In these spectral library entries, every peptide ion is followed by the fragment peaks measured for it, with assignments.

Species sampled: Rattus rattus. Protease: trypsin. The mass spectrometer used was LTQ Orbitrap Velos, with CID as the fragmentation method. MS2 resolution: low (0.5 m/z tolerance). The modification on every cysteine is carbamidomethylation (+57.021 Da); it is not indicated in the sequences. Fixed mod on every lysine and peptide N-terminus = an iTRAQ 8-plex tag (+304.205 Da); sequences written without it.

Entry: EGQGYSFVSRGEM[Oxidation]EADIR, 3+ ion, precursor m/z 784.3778
271.22 2
288.27 48 y2
289.26 6
404.42 3
434.33 8 b1
451.33 2
474.31 2
619.35 3 b3
676.35 2
708.37 2
719.89 1
720.54 3
748.87 8
749.69 2
755.43 2
757.35 3
801.59 5 b12^2+
836.57 2
839.60 2
867.31 2
907.45 3
908.32 2
926.53 2 b6
927.75 8
928.53 2
936.42 2
939.65 4 b14^2+
951.41 2
952.38 2
959.78 7 y17^2+
960.71 3
975.04 2
983.75 2
991.81 8
992.63 7
1000.75 100
1001.56 18
1002.24 2
1005.61 2
1023.85 10 b16-H2O^2+ or b16-NH3^2+
1024.68 8
1032.74 96 b16^2+
1033.58 29
1034.81 2
1035.72 2
1052.72 2
1064.42 2
1067.09 2
1071.39 2
1072.31 2
1073.40 2 b7
1074.37 2 b7 iso1
1165.72 3
1172.59 2 b8
1264.68 7
1265.66 2
1350.43 2
1566.64 2
1567.70 2
1630.65 2
1695.69 3
1696.77 2
1759.61 2
1760.67 2
Probability: 99%

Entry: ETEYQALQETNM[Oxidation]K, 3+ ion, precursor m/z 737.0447
219.23 6
407.41 7 y4^2+
414.34 7 b4^2+
434.32 16 b1
451.35 39 y1
452.34 6 y1 iso1
453.82 8
462.74 6
478.38 15 b5^2+
513.87 70 b6^2+
518.45 8
527.10 12
535.53 14
570.42 22 b7^2+
583.43 7 y7-H2O^2+
592.56 8 y7^2+
598.42 34 y2
599.39 6 y2 iso1
664.38 32 b3
695.47 12 y3-NH3
699.09 54 b9^2+
704.56 16
706.23 8
710.37 10
712.49 45 y3
713.45 10 y3 iso1
749.62 13 b10^2+
796.44 7 y4-NH3
813.53 50 y4
814.51 14 y4 iso1
827.48 21 b4
871.29 7
880.20 67 b12^2+
881.10 13
924.48 14 y5-H2O
925.57 16 y5-NH3
942.56 41 y5
943.59 15 y5 iso1
944.70 15
953.29 100
954.05 16
955.58 35 b5
956.54 10 b5 iso1
968.80 7
986.87 8
987.81 8
994.84 16
995.85 38
996.75 31
1025.69 9
1026.57 79 b6
1027.56 31 b6 iso1
1035.61 6
1036.63 6
1052.66 8 y6-H2O
1053.59 8 y6-NH3
1070.58 19 y6
1071.61 10 y6 iso1
1139.63 54 b7
1140.63 29 b7 iso1
1267.66 25 b8
1268.63 13 b8 iso1
1396.73 8 b9
1397.72 9
Probability: 99%

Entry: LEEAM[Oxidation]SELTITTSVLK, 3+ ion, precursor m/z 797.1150
450.71 7
451.36 43 y1
546.47 6 y2-H2O
564.44 100 y2
565.47 15 y2 iso1
604.37 11
627.36 6
644.08 6
654.01 33 b9-H2O^2+
661.84 8
663.35 41
696.45 8
710.61 70 b10-H2O^2+
717.90 6
719.71 17 b10^2+
732.80 6
733.65 6
743.52 9
747.45 6 b4
750.60 22 y4
751.73 9 y4 iso1
761.28 12
762.46 8
763.73 8
770.18 31 b11^2+
802.73 12
811.69 42 b12-H2O^2+
820.89 7
837.46 9
840.72 7
846.21 56
847.27 10
851.71 9 y5
855.31 19
856.04 9
870.75 6
893.52 14
894.41 15 b5
895.98 10
904.67 90 b14-H2O^2+
905.56 13
909.78 7
913.67 9 b14^2+
917.91 9
939.05 6
944.34 15
951.70 7
952.63 21 y6
958.82 5
961.32 6
970.27 10 b15^2+
977.77 9 y15-H2O^2+
999.50 6
1010.18 7
1011.71 7
1043.57 19
1084.83 8
1085.84 9
1086.81 14
1110.60 12 b7
1223.61 9 b8
1288.87 8
1437.73 8 b10
1438.80 10
Probability: 99%